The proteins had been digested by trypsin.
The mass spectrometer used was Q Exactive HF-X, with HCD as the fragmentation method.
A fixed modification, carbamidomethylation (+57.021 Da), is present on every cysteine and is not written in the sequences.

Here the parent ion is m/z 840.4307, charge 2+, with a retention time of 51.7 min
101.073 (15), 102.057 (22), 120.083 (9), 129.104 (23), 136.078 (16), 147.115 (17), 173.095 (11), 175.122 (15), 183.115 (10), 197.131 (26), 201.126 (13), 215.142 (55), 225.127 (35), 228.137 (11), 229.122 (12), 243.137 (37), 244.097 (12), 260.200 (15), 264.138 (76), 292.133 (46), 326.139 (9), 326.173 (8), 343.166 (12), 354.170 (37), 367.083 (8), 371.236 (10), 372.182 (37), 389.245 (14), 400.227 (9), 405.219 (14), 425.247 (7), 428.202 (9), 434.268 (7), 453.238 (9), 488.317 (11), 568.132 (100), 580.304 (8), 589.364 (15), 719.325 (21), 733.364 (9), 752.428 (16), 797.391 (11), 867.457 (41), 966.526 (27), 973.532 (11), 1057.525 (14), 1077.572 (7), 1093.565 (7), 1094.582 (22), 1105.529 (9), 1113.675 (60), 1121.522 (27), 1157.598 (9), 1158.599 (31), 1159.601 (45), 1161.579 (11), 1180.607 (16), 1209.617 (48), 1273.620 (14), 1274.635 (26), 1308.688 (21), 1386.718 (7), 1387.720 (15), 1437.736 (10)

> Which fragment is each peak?
147.12: y1 +K
260.20: y2 +L
389.25: y3 +E
488.32: y4 +V
589.36: y5 +T
752.43: y6 +Y
867.46: y7 +D
966.53: y8 +V
1094.58: y9 +Q
1209.62: y10 +D
1308.69: y11 +V
1437.74: y12 +E
243.14: b2 +EL
372.18: b3 +E
129.10: y1-H2O
371.24: y3-H2O
225.13: b2-H2O
354.17: b3-H2O
453.24: b4-H2O
1273.62: b11-H2O
102.06: a1
215.14: a2
343.17: internal VDQ
101.07: imm Q
136.08: imm Y

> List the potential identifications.
ELEVDQVDYTVELK [highly likely, 90%]

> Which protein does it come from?
DNA ligase (ligA, A0A1D2LXL3, Brochothrix thermosphacta), residues 98 to 111.

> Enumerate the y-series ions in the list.
y1, y2, y3, y4, y5, y6, y7, y8, y9, y10, y11 and y12.

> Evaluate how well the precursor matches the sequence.
Expected m/z 840.4224; deviation +9.9 ppm.